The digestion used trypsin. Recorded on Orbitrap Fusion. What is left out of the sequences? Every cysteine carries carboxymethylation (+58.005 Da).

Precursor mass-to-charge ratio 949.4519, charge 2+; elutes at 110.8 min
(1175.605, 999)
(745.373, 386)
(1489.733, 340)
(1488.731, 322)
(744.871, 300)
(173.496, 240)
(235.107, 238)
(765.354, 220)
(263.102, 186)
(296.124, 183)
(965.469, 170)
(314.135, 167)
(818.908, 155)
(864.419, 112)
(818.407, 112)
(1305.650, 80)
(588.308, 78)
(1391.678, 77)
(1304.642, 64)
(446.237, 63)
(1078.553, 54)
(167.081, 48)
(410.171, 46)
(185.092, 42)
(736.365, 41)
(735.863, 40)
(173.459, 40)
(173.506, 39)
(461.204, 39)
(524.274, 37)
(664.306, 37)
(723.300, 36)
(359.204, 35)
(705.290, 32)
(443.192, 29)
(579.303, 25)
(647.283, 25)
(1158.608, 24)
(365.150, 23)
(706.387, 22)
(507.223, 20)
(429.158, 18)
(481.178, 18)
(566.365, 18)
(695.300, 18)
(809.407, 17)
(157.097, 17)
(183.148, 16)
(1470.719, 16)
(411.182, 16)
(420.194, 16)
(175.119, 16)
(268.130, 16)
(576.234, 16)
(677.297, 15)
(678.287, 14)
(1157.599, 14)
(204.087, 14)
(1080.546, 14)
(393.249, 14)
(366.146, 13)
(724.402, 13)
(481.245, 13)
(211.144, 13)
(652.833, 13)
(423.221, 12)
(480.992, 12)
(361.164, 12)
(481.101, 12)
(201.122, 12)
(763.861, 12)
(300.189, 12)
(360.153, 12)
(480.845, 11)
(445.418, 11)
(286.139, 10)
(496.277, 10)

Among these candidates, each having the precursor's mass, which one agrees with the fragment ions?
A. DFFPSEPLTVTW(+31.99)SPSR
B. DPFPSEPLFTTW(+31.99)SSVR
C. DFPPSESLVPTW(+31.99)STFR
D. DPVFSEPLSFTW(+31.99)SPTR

The peptide is DFFPSEPLTVTW(+31.99)SPSR (A). b and y ions matched: 20 for A, 2 for B, 4 for C and 1 for D.

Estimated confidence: probable
Fragment assignments:
157.10 → int. PS-CO
167.08 → int. PS-H2O
175.12 → y1
183.15 → int. PL-CO
185.09 → int. PS
201.12 → int. TV
211.14 → int. PL
235.11 → a2
263.10 → b2
296.12 → int. PSE-H2O
314.14 → int. PSE
359.20 → y3
410.17 → b3
446.24 → y4
461.20 → int. FPSE
507.22 → b4
524.27 → int. PSEPL
579.30 → y10-H2O++
588.31 → y10++
647.28 → y5-NH3
652.83 → y11++
664.31 → y5
695.30 → a6
705.29 → b6-H2O
723.30 → b6
735.86 → y13-H2O++
736.37 → y13-NH3++
744.87 → y13++
745.37 → y13++ 13C
765.35 → y6
809.41 → y14-H2O++
818.41 → y14++
818.91 → y14++ 13C
864.42 → y7
965.47 → y8
1078.55 → y9
1157.60 → y10-H2O
1175.61 → y10
1304.64 → y11
1305.65 → y11 13C
1391.68 → y12
1470.72 → y13-H2O
1488.73 → y13
1489.73 → y13 13C